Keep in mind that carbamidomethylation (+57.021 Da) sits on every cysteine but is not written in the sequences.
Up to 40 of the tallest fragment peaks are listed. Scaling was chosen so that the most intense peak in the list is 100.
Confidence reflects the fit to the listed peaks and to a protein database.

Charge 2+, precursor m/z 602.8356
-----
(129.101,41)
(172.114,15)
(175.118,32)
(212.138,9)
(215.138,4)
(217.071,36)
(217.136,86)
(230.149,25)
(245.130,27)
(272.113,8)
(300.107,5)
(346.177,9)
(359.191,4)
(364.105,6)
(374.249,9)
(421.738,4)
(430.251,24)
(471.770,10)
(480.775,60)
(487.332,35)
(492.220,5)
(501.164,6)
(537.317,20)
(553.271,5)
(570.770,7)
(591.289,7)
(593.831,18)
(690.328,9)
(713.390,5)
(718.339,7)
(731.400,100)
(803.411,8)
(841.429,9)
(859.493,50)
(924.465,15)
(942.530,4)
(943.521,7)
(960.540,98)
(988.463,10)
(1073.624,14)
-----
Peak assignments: y1 175.118, int TK-H2O 212.138, int LT 215.138, a2 217.136, int TK 230.149, b2 245.130, b3 346.177, int TKE 359.191, y3 374.249, y7-NH3(2+) 421.738, y7(2+) 430.251, y8-H2O(2+) 471.770, y8(2+) 480.775, y4 487.332, y9(2+) 537.317, precursor-H2O(2+) 593.831, y6-H2O 713.390, b6 718.339, y6 731.400, y7 859.493, y8-H2O 942.530, y8-NH3 943.521, y8 960.540, y9 1073.624
Possible sequences: {"MLTKEDIAKR": "99%"}
Modifications: none
Theoretical neutral mass: 1203.6645 Da
Bond coverage: 7 of 9
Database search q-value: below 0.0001
Source protein: Butyryl-CoA:acetate CoA transferase (Fjoh_0887, A5FLJ6)
Protein's organism: Flavobacterium johnsoniae
Observed mass: 1203.657 Da
Residues the ladder does not order: E5-D6, A8-K9

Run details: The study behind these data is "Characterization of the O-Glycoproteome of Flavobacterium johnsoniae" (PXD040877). Species sampled: Flavobacterium johnsoniae UW101. The sample: strain: UW101; material: soluble fraction; extract: SDS-PAGE gel bands, trypsin digest. The proteins were cleaved with trypsin. MS used: Orbitrap Fusion Lumos.